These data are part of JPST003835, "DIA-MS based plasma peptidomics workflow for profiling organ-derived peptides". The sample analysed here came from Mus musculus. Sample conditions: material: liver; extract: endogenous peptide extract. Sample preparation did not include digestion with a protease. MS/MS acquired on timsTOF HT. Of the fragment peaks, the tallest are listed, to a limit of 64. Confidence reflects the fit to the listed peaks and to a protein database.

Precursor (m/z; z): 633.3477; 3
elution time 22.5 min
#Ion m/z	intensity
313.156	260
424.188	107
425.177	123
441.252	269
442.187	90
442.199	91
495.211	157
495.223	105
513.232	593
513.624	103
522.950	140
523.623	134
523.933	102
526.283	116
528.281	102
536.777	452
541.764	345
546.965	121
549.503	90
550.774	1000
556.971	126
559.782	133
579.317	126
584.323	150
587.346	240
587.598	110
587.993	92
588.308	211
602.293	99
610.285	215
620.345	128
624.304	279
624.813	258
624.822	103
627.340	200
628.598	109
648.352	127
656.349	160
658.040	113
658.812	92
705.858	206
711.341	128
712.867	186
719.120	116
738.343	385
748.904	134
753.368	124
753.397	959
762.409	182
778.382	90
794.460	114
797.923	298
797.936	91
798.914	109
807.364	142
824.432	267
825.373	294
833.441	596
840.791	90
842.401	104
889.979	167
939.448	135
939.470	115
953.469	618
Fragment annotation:
526.28 y15^3
794.46 b8
648.35 b12^2
712.87 b13^2
762.41 b14^2
797.92 b15^2
833.44 b16^2
889.98 b17^2
753.40 b14-H2O^2
824.43 b16-H2O^2
627.34 parent-H2O^3
Possible identities: {"AIHSSVAKQMKNEVAALT": "90%"}
Mods: none | Theoretical neutral mass: 1897.0091 Da | Error: +6.4 ppm | Share of listed intensity explained: 24% | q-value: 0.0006 | Protein's organism: Mus musculus | Precursor neutral mass: 1897.021 Da | Residues the ladder does not order: A1-H3, S4-K8, Q9-N12